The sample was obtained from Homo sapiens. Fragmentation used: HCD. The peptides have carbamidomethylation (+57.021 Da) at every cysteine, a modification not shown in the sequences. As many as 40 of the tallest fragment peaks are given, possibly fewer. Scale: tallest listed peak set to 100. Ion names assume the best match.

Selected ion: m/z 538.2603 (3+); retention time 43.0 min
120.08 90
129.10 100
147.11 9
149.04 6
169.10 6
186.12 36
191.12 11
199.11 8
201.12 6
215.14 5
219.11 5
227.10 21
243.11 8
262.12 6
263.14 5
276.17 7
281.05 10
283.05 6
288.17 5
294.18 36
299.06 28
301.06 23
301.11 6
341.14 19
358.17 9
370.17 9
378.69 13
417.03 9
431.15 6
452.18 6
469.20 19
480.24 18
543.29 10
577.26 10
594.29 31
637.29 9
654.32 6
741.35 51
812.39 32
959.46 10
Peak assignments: 147.11 [y1 +K], 294.18 [y2 +F], 480.24 [y4 +GE], 594.29 [y5 +N], 741.35 [y6 +F], 812.39 [y7 +A], 959.46 [y8 +F], 186.12 [b2 +GK], 654.32 [b6], 129.10 [y1-H2O], 276.17 [y2-H2O], 577.26 [y5-NH3], 169.10 [b2-NH3], 637.29 [b6-NH3], 191.12 [internal FA-CO], 199.11 [internal PE-CO], 219.11 [internal FA], 227.10 [internal PE], 243.11 [internal NQ], 262.12 [internal FN], 341.14 [internal PEN], 469.20 [internal PENQ], 120.08 [imm. F]
Peptide: GKPENQFAFNGEFK
Match confidence: 99%
Mods: none | Elemental formula: C74H105N19O22 | Calculated monoisotopic mass: 1611.7682 Da | Precursor error: -5.6 ppm | Bond coverage: 8 of 13 | Source protein: Inorganic pyrophosphatase 2, mitochondrial (PPA2, Q9H2U2) | Residues: 246-259